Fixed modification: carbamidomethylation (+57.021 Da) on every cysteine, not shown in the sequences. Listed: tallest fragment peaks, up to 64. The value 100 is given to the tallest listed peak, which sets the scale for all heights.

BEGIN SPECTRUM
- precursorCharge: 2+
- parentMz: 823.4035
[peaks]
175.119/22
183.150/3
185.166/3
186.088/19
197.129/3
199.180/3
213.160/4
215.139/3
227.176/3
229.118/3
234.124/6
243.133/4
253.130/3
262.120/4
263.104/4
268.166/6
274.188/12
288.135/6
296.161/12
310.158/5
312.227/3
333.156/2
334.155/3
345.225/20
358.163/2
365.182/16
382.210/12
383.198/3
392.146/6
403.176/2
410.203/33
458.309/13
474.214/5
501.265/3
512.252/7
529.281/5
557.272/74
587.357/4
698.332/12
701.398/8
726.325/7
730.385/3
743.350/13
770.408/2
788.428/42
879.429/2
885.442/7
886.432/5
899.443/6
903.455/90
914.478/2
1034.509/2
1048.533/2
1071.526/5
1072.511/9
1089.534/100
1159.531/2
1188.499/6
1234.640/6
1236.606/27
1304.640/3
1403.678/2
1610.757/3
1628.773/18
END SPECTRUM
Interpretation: [Gln->pyro-Glu]-QLANFWDSNELAVR (near certain, 99%)
Calculated mass: 1644.7896 Da
Error: +1.7 ppm
Bonds covered: 11 of 13
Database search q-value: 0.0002
Protein: Pyrimidine-specific carbamoyl phosphate synthase-aspartate carbamoyl transferase (SMACR_00930, A0A8S8ZWV7)
Residues: 925-938
Order not shown by the fragments: Q1-A3
Fragment annotation:
y1 175.119
int. AN 186.088
a2 197.129
int. EL-CO 215.139
int. NF-CO 234.124
int. EL 243.133
int. NF 262.120
a3 268.166
y2 274.188
b3 296.161
int. ANF 333.156
int. FW 334.155
y3 345.225
a4 382.210
b4 410.203
y4 458.309
a5 529.281
b5 557.272
y5 587.357
y6 701.398
b6-NH3 726.325
b6 743.350
y7 788.428
y8-H2O 885.442
y8-NH3 886.432
y8 903.455
y9-H2O 1071.526
y9-NH3 1072.511
y9 1089.534
b10 1188.499
y10 1236.606
y12-H2O 1403.678

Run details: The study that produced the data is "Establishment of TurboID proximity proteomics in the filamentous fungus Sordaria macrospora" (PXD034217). Organism of origin: Sordaria macrospora. Experimental condition: material: mycelium; medium: Sordaria Westergaard's medium with 50 nM biotin and 40 mg/L arginine; time: 4 days growth; treatment: biotin boost 10 µM, 30 min; extract: biotin affinity purification (Strep-Tactin). Digestion of the proteins employed trypsin. Instrument used: Q Exactive HF. Processing: isotope clusters collapsed and converted to charge 1; other peaks left as measured.